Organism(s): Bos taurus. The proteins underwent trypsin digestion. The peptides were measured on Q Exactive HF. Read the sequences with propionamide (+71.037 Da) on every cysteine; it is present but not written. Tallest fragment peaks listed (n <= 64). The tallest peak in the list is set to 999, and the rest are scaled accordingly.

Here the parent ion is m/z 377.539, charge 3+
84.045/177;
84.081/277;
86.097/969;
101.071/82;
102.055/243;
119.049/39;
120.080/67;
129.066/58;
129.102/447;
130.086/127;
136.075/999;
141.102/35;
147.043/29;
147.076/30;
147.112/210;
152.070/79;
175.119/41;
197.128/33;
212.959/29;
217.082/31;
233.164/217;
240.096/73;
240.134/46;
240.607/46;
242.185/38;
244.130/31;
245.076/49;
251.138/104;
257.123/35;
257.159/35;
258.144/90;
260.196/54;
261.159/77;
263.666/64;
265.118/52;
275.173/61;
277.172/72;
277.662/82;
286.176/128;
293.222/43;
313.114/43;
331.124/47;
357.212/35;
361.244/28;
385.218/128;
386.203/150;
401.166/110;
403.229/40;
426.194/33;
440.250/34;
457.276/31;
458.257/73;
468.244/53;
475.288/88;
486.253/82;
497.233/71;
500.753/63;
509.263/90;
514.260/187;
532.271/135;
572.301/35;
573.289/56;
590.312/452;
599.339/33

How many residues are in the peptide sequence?
Its length is 9 residues.

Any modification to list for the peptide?
No.

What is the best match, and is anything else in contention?
LKDELEQQK
P(correct): 0.99

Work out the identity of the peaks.
147.112,y1
275.173,y2
403.229,y3
532.271,y4
509.263,y8++
242.185,b2
357.212,b3
486.253,b4
599.339,b5
129.102,y1-H2O
130.086,y1-NH3
257.159,y2-H2O
258.144,y2-NH3
385.218,y3-H2O
386.203,y3-NH3
514.260,y4-H2O
500.753,y8-NH3++
468.244,b4-H2O
458.257,a4
84.045,imm. E-H2O
84.081,imm. K-NH3
86.097,imm. L/I
101.071,imm. Q
102.055,imm. E

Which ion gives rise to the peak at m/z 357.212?
Peak m/z 357.212 -> b3: the first 3 residues (LKD), charge 1+.

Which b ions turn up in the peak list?
b2, b3, b4 and b5.